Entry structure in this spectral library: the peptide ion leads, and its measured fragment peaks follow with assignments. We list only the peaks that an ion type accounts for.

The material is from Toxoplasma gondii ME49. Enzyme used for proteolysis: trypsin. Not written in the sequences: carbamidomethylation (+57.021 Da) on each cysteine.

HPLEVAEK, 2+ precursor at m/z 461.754
147.1130 23 y1
183.1490 4 internal PL-CO
211.1440 3 internal PL
235.1190 23 b2
258.1450 10 y2-H2O
276.1550 9 y2
330.1920 10 b3-H2O
340.1870 5 internal PLE
347.1920 8 y3
393.2240 55 y7++
439.2550 4 internal PLEV
446.2610 12 y4
452.7480 100 prec-H2O++
477.2450 6 b4
510.2930 7 internal PLEVA
557.2920 3 y5-H2O
558.3010 6 b5-H2O
575.3040 13 y5
629.3400 9 b6-H2O
639.3350 5 internal PLEVAE
647.3510 7 b6
688.3880 20 y6
758.3850 15 b7-H2O
767.4280 4 y7-H2O
776.3930 12 b7
785.4410 95 y7
Confidence: 0.99

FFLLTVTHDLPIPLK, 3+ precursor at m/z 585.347
147.1130 9 y1
183.1500 7 internal LP-CO
211.1440 10 internal LP
233.1650 9 internal FL-CO
261.1600 5 internal FL
267.1490 100 a2
295.1440 32 b2
328.2220 6 internal LLT
357.2490 52 y3
427.2940 5 internal LLTV
466.7810 12 y8++
517.3050 8 y9++
566.8400 7 y10++
567.3860 8 y5
617.3630 32 y11++
673.9050 48 y12++
680.4700 8 y6
730.4480 67 y13++
803.9830 14 y14++
932.5570 7 y8
1033.6071 18 y9
1132.6770 8 y10
1233.7200 10 y11
Confidence: 0.99

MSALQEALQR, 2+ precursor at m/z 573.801
175.1190 46 y1
290.1170 57 b3
303.1787 24 y2
363.6980 22 y6-H2O++
416.2620 71 y3
487.2961 29 y4
616.3420 100 y5
727.3750 21 y6-NH3
744.3990 83 y6
857.4793 66 y7
Confidence: 0.99

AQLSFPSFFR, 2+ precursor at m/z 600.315
172.1080 5 a2
173.1280 3 internal LS-CO
175.1190 5 y1
183.0770 30 b2-NH3
200.1030 80 b2
201.1230 4 internal LS
296.1600 3 b3-NH3
313.1870 12 b3
322.1880 3 y2
327.1740 2 y5++
382.2090 5 b4-H2O
383.1920 3 b4-NH3
400.2190 3 b4
400.7080 2 y6++
529.2770 2 b5-H2O
555.7900 6 y9-H2O++
636.3170 5 y5-NH3
653.3410 86 y5
800.4090 34 y6
869.4290 2 y7-H2O
887.4420 78 y7
1000.5260 100 y8
1111.5590 7 y9-NH3
Confidence: 0.99